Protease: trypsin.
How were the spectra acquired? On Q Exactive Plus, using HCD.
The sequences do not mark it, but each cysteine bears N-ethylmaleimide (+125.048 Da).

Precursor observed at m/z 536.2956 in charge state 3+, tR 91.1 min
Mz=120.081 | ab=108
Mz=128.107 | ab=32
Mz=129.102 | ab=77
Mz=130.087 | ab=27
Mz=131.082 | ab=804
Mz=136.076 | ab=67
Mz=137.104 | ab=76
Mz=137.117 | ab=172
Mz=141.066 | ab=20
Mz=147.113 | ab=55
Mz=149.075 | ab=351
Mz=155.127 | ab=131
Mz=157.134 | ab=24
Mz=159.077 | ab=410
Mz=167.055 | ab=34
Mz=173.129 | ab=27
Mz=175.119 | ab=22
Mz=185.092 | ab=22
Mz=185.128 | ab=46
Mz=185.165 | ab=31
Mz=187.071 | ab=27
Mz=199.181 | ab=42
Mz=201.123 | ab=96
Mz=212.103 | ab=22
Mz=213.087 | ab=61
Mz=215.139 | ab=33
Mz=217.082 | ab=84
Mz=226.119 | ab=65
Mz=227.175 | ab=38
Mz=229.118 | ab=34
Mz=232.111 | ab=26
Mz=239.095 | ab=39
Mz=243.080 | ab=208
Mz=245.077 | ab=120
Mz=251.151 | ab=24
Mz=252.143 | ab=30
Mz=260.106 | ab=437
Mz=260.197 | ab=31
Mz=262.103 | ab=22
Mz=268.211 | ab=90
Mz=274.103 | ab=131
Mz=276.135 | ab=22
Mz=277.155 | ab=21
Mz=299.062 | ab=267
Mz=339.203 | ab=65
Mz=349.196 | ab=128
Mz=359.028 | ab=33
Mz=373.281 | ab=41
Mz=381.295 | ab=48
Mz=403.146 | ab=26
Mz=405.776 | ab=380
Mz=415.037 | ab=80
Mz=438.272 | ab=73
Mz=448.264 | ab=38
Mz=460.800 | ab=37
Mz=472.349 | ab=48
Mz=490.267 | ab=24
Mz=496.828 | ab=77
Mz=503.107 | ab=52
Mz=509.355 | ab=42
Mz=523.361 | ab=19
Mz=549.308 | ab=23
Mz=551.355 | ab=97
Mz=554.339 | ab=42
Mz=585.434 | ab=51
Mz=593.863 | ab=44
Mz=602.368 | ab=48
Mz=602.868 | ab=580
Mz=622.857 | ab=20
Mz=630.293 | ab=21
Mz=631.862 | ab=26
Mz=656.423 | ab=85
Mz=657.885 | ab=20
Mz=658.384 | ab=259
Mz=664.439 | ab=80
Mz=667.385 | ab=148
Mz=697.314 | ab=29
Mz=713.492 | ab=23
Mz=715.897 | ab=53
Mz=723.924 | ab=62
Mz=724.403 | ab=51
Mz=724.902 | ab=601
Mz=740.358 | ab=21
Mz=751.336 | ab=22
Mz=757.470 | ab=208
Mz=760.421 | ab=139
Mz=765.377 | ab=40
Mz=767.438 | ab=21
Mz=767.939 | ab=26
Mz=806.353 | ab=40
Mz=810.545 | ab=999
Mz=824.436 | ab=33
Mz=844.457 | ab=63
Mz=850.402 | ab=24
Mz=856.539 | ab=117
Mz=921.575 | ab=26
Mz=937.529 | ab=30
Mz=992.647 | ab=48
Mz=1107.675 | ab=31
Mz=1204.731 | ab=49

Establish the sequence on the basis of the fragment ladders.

The precursor, m/z 536.2956 with charge state 3+, has neutral mass 1605.865 Da.

y ladder from the C-terminus, baseline water + proton = 19.018:
y1 155.127: +136.109 = K(+8.01)
y2 268.211: +113.084 = L/I
y3 381.295: +113.084 = L/I
y4 509.355: +128.060 = Q
y5 656.423: +147.068 = F
y6 757.470: +101.047 = T
y7 856.539: +99.069 = V
y8 992.647: +136.108 = K(+8.01)
y9 1107.675: +115.028 = D
y10 1204.731: +97.056 = P
Step from the final y ion to the whole peptide (MH+): 402.14 = a gap, left open

Start at 1.007 (a proton) and follow the b series from the N-terminus:
b2 159.077: +158.070 = possibly A + S, or G + T (order not shown)
b3 274.103: +115.026 = D
b4 403.146: +129.043 = E
b? 751.336: +348.190 = a gap, left open
b? 850.402: +99.066 = V

Reading, N- to C-terminus: [158.070]DEPDK[+8.0142]VTFQLLK[+8.0142] (unresolved stretches are given as masses). Read L as L or I.

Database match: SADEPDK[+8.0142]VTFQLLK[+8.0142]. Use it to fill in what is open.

- SA: calculated 158.069, observed 158.070
The whole peptide comes to 1605.858 Da, against 1605.865 measured.

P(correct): 99%
Fragment assignments: 131.082 [a(2)]; 724.902 [y(12) 2+]; 602.868 [y(10) 2+]; 159.077 [b(2)]; 658.384 [y(11)-H2O 2+]; 757.470 [y(6)]; 137.117 [y(1)-H2O]; 667.385 [y(11) 2+]; 760.421 [y(13) 2+]; 274.103 [b(3)]; 155.127 [y(1)]; 349.196 [int(PDK[+8.0142])]; 245.077 [int(DE)]; 856.539 [y(7)]; 120.081 [imm. F]; 201.123 [int(VT)]; 268.211 [y(2)]; 656.423 [y(5)]; 217.082 [int(DE-CO)]; 496.828 [y(8) 2+]; 213.087 [int(PD)]; 715.897 [y(12)-H2O 2+]; 1204.731 [y(10)]; 992.647 [y(8)]; 381.295 [y(3)]; 593.863 [y(10)-H2O 2+]; 509.355 [y(4)]; 554.339 [y(9) 2+]; 199.181 [int(LL-CO)]; 448.264 [int(PDK[+8.0142]V)]; 227.175 [int(LL)]; 1107.675 [y(9)]; 252.143 [int(DK[+8.0142])]; 187.071 [int(AD)]; 173.129 [int(VT-CO)]; 403.146 [b(4)]; 490.267 [int(TFQL)]; 850.402 [b(8)]; 276.135 [int(FQ)]; 751.336 [b(7)]; 185.092 [int(PD-CO)]; 141.066 [b(2)-H2O]